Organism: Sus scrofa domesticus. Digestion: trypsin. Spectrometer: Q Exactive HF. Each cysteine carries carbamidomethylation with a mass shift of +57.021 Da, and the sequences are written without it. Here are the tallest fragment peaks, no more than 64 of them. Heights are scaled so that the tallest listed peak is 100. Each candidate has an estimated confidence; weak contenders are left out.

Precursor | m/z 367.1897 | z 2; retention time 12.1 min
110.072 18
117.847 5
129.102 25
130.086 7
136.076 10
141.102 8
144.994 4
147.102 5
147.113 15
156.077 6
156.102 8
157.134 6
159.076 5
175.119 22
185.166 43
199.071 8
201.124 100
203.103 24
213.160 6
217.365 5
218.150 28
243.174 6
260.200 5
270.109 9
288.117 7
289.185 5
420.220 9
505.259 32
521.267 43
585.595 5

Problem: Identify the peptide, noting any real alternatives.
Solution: SLDEAAK
Confidence: 95%

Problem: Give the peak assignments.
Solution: 201.124 -> b_2; 218.150 -> y_2; 129.102 -> y_1-H2O; 147.113 -> y_1; 130.086 -> y_1-NH3; 289.185 -> y_3

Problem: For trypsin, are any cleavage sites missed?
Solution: None were missed.